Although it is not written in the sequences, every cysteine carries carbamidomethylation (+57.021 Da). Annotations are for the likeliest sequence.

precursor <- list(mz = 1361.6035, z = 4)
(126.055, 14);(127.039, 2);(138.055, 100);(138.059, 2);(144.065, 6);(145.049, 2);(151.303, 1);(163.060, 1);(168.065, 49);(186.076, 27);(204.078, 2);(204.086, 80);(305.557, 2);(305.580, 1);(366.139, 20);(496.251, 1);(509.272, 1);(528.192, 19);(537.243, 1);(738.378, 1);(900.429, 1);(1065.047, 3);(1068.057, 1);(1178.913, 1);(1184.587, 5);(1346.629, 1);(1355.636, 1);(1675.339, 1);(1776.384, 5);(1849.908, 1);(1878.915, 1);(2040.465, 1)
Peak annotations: no ion series assigned
Potential peptides: unidentified
Precursor neutral mass: 5442.385 Da

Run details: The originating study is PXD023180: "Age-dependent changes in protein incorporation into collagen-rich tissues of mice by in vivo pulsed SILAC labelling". The specimen is from Mus musculus. Experimental condition: treatment: pulsed SILAC heavy lysine diet. enzyme=trypsin. Fragmentation was done with HCD.